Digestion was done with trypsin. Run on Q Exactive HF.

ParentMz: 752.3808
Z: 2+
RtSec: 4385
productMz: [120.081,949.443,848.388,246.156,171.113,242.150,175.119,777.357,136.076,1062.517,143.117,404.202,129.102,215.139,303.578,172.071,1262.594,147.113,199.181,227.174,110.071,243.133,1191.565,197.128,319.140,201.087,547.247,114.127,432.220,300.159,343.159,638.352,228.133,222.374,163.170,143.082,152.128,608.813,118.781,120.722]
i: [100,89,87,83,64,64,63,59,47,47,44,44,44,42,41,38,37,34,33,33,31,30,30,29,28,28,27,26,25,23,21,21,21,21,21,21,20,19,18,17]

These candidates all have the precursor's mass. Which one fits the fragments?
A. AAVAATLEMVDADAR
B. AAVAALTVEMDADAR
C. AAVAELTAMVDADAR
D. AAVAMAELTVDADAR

Candidate C.

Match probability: 0.99
Peak annotations:
* 949.44 = y9
* 848.39 = y8
* 246.16 = y2
* 171.11 = internal-AV
* 242.15 = b3
* 175.12 = y1
* 777.36 = y7
* 1062.52 = y10
* 143.12 = internal-AV-CO
* 215.14 = internal-LT
* 1262.59 = y12
* 243.13 = internal-EL
* 1191.57 = y11
* 197.13 = internal-LT-H2O
* 201.09 = internal-AE
* 547.25 = y5
* 432.22 = y4
* 638.35 = b7-H2O
* 143.08 = b2